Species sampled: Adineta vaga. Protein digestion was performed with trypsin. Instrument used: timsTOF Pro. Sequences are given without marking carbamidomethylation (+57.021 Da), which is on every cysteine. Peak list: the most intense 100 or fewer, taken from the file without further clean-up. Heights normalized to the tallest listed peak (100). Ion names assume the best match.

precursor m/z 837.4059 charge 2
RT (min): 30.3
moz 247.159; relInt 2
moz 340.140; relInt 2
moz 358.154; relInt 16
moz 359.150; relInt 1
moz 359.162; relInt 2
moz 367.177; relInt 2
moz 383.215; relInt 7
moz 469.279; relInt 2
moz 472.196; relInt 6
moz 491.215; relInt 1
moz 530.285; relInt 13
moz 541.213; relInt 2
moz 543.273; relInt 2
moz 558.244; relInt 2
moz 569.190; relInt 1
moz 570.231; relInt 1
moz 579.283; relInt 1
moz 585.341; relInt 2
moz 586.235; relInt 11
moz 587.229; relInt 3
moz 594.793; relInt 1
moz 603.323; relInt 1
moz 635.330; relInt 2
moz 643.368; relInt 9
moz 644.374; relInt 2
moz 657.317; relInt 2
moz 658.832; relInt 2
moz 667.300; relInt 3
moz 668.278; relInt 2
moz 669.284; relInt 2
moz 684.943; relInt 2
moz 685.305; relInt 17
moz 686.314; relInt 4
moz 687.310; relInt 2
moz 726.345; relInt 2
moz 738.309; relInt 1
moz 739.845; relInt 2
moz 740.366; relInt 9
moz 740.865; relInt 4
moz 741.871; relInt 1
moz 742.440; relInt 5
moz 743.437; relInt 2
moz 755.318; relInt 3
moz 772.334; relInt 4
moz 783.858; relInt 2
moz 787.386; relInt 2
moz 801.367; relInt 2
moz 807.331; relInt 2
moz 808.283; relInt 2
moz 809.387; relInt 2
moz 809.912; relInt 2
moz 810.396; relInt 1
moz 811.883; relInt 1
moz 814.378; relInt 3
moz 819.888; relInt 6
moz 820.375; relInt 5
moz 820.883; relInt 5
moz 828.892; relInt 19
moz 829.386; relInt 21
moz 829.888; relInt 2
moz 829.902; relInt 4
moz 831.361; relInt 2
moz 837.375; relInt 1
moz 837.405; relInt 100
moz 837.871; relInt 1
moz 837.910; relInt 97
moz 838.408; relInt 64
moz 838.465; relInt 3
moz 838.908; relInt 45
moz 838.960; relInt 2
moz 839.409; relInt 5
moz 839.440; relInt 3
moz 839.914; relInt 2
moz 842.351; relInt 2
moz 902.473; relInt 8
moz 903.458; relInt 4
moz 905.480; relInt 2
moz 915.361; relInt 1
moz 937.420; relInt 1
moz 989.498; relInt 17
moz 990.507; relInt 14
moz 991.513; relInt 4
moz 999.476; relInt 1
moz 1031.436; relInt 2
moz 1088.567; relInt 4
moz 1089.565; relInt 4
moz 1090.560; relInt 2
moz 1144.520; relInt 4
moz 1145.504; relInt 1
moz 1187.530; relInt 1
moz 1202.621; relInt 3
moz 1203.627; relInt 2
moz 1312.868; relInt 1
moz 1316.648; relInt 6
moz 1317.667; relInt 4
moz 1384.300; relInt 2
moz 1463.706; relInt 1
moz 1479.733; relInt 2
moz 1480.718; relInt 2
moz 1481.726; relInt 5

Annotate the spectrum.
b3-H2O at 340.140, b3 at 358.154, y3 at 383.215, b4 at 472.196, y4 at 530.285, a5 at 558.244, b5 at 586.235, y5 at 643.368, y5 isotope at 644.374, y11(2+) at 658.832, b6-H2O at 667.300, b6-NH3 at 668.278, b6-NH3 isotope at 669.284, b6 at 685.305, b6 isotope at 686.314, y12(2+) at 740.366, y12(2+) isotope at 740.865, y6 at 742.440, y6 isotope at 743.437, b7-NH3 at 755.318, b7 at 772.334, parent-NH3(2+) at 828.892, parent-NH3(2+) isotope at 829.386, parent-NH3(2+) 2nd isotope at 829.888, parent(2+) at 837.405, parent(2+) isotope at 837.910, parent(2+) 2nd isotope at 838.408, parent(2+) 3rd isotope at 838.908, y7 at 902.473, y8 at 989.498, y8 isotope at 990.507, y8 2nd isotope at 991.513, b9 at 1031.436, y9 at 1088.567, y9 isotope at 1089.565, y9 2nd isotope at 1090.560, b10 at 1144.520, y10 at 1202.621, y10 isotope at 1203.627, y11 at 1316.648, y12 at 1479.733

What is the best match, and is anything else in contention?
GHYNNVSCVIFHAR (prob. 99%)

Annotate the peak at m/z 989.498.
At m/z 989.498 the ion is y8, which denotes the last 8 residues (SCVIFHAR), charge 1+.

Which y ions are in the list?
y3, y4, y5, y6, y7, y8, y9, y10, y11 and y12.